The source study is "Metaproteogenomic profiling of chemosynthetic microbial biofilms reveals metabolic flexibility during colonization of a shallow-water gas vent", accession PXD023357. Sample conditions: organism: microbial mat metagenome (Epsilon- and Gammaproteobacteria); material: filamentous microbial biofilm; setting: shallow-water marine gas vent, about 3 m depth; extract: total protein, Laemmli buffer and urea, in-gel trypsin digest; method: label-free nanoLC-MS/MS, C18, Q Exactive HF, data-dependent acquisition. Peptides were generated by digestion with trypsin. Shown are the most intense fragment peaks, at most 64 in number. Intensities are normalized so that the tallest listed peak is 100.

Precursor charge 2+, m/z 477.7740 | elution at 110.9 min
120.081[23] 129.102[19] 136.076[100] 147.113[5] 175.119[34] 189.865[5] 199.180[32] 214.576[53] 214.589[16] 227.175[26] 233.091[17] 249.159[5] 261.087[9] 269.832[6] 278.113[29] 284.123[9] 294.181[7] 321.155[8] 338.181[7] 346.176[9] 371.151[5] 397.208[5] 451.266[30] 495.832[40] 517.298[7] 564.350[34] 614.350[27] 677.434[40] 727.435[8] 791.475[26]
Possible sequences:
1. YNILLYR (confidence 35%)
2. YNLLLYR (confidence 30%)
3. YNLLIYR (confidence 30%)
Measured neutral mass: 953.533 Da
Ion assignments for the first candidate:
Y immonium	136.076
y5	677.434
y1	175.119
y4	564.350
IL-CO internal	199.180
y3	451.266
b2	278.113
y6	791.475
IL internal	227.175
b2-NH3	261.087
y2-NH3	321.155
y2	338.181